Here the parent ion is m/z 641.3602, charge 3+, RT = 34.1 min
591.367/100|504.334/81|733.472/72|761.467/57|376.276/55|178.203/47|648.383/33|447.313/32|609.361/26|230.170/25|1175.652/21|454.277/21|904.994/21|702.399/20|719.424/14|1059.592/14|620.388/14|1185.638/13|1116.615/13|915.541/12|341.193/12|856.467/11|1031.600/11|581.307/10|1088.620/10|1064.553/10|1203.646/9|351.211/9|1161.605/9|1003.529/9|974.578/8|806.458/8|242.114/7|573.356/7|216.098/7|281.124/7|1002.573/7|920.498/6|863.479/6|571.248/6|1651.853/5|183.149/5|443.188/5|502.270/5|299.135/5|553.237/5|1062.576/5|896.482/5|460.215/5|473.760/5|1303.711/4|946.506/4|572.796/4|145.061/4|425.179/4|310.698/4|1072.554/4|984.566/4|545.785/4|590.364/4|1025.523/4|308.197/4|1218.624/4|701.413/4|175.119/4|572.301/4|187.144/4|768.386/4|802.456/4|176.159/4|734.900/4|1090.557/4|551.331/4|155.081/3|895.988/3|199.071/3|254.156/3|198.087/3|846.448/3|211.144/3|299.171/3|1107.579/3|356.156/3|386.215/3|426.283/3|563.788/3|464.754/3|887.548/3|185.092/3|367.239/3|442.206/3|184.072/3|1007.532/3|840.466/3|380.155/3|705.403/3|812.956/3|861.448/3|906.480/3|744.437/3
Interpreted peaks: 376.276 [y1], 447.313 [y2], 504.334 [y3], 591.367 [y4], 719.424 [y5], 806.458 [y6], 863.479 [y7], 920.498 [y8], 1007.532 [y9], 1064.553 [y10], 1161.605 [y11], 581.307 [y11^2], 734.900 [y14^2], 812.956 [y15^2], 856.467 [y16^2], 904.994 [y17^2], 211.144 [b2], 454.277 [b4], 551.331 [b5], 648.383 [b6], 761.467 [b7], 915.541 [b9], 1002.573 [b10], 1059.592 [b11], 1116.615 [b12], 1203.646 [b13], 573.356 [y4-H2O], 701.413 [y5-H2O], 702.399 [y5-NH3], 351.211 [y5-H2O^2], 846.448 [y7-NH3], 572.301 [y11-H2O^2], 572.796 [y11-NH3^2], 895.988 [y17-H2O^2], 896.482 [y17-NH3^2], 744.437 [b7-NH3], 984.566 [b10-H2O], 1185.638 [b13-H2O], 183.149 [a2], 426.283 [a4], 620.388 [a6], 733.472 [a7], 887.548 [a9], 974.578 [a10], 1031.600 [a11], 1088.620 [a12], 1175.652 [a13], 145.061 [int(GS)], 155.081 [int(PG)], 185.092 [int(PS)], 198.087 [int(SQ-H2O)], 216.098 [int(SQ)], 242.114 [int(PGS)], 299.135 [int(PGSG)], 308.197 [int(PPL)], 341.193 [int(PSR)], 356.156 [int(PGSGG)], 443.188 [int(PGSGGS)], 230.170 [cleaved tag]
Putative peptide: LPSRPPLPGSGGSQSGAK(+229.16) (0.99)
Modifications: a TMT 6/10/11-plex tag on K18; Calculated monoisotopic mass: 1921.0584 Da; Precursor error: +0.2 ppm; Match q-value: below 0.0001; Organism: Mus musculus; Neutral mass: 1921.059 Da

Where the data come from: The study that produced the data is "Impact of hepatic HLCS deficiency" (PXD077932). The sample was prepared from Mus musculus. Proteolytic enzyme: trypsin. Recorded with HCD fragmentation (instrument: Orbitrap Fusion Lumos).